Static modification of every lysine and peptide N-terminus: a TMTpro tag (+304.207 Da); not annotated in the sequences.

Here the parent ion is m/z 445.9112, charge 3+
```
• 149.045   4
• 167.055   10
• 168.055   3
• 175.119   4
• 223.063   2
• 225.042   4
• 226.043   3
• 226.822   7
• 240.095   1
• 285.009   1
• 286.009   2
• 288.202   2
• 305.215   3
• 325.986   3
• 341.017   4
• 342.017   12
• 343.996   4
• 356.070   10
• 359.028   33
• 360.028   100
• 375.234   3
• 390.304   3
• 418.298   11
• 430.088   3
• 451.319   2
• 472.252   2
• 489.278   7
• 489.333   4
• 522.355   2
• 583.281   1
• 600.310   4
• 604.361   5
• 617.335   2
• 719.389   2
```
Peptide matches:
1. IADDQNSLR - confident
Theoretical neutral mass: 1334.7115 Da
Matched intensity: 19%
Backbone bonds with an ion: 8 of 8
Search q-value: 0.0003
Precursor neutral mass: 1334.712 Da
Residues whose order the peaks leave open: none
Peak assignments: 175.119 -> y1, 288.202 -> y2, 375.234 -> y3, 489.278 -> y4, 617.335 -> y5, 418.298 -> b1, 489.333 -> b2, 604.361 -> b3, 719.389 -> b4, 472.252 -> y4-17, 600.310 -> y5-17, 390.304 -> a1, 305.215 -> intact tag

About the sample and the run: Digestion protease: trypsin. The instrument in this experiment was Orbitrap Fusion Lumos.